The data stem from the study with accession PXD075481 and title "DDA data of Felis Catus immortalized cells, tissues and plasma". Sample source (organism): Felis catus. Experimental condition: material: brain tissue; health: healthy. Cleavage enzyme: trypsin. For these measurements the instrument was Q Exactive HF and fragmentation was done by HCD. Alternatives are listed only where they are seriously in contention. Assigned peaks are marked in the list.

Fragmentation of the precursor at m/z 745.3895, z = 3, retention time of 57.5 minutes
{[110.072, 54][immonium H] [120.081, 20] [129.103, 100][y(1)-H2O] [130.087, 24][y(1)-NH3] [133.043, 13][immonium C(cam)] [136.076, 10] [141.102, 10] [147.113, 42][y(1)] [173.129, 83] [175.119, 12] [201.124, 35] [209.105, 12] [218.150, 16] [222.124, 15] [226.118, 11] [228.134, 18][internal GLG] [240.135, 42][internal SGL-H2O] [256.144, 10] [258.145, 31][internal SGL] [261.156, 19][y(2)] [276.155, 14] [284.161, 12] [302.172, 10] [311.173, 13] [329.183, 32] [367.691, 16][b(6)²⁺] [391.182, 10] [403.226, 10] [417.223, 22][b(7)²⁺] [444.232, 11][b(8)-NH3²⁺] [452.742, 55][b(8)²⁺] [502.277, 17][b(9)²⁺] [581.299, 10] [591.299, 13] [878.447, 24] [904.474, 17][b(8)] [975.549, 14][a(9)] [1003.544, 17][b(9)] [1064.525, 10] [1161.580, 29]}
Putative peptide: TNHRPQVAVIC(+57.02)GSGLGNLVNK
Certainty: 90%
Modified residues: carbamidomethylation on C11; Elemental formula: C94H160N32O29S; Intensity explained: 55%; Cleavages seen: 6 of 20; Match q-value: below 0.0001; Observed mass: 2233.147 Da; Order taken from the database: T1-Q6, I10-V19